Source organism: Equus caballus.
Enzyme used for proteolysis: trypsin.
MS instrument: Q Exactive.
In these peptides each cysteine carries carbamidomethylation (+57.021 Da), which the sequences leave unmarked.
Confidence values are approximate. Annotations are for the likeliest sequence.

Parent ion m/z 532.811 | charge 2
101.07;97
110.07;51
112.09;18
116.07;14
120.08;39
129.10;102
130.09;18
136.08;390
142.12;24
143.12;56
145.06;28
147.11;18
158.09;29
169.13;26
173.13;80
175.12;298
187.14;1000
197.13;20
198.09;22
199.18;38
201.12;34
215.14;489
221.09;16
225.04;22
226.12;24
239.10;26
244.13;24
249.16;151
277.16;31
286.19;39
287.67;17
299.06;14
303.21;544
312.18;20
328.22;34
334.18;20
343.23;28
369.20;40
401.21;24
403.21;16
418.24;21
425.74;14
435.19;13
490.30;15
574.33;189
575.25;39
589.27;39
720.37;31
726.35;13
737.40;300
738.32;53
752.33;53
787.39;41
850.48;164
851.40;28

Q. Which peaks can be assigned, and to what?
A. y1+ = 175.12; y2+ = 303.21; y3+ = 418.24; y5+ = 574.33; y5++ = 287.67; y6+ = 737.40; y6++ = 369.20; y7+ = 850.48; y7++ = 425.74; b2+ = 215.14; b3+ = 328.22; y1-NH3+ = 158.09; y2-NH3+ = 286.19; y3-NH3+ = 401.21; y6-NH3+ = 720.37; b2-H2O+ = 197.13; a2+ = 187.14; internal YG = 221.09; internal N[Deamidated]K = 244.13; internal IY-CO = 249.16; internal IY = 277.16; internal IYG = 334.18; internal YGVN[Deamidated] = 435.19; immonium R-NH3 = 112.09; immonium Y = 136.08

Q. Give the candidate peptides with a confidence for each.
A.
  TLIYGVN[Deamidated]KR, probability 0.99

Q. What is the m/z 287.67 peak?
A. That peak, m/z 287.67, is y5++: the last 5 residues (GVNKR), charge 2+.

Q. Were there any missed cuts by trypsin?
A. Cleavage did not occur after K8; the total is 1.

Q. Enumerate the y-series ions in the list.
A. y1, y2, y3, y5, y6 and y7.

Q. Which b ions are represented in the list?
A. b2 and b3.